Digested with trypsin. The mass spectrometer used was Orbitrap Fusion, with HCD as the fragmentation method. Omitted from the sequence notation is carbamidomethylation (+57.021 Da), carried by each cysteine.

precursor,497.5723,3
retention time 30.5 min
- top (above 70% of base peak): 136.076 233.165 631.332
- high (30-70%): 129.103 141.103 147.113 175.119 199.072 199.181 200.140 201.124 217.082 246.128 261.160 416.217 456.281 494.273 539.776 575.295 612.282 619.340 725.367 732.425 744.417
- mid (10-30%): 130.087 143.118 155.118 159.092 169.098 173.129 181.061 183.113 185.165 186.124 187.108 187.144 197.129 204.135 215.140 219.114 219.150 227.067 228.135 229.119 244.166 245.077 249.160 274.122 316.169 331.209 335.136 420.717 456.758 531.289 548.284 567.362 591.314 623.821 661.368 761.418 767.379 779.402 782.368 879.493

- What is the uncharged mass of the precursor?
  1489.695 Da, calculated as (m/z − 1.00728) × 3.

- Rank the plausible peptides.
  EDPAGNYIHYGVR (confidence 0.99)

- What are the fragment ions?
  imm. Y at 136.08, y1 at 175.12, a2 at 217.08, b2-H2O at 227.07, b2 at 245.08, y5++ at 316.17, y3 at 331.21, internal GNY at 335.14, y11+++ at 416.22, y4 at 494.27, y9++ at 539.78, y10++ at 575.30, y11++ at 623.82, y5 at 631.33, y6 at 744.42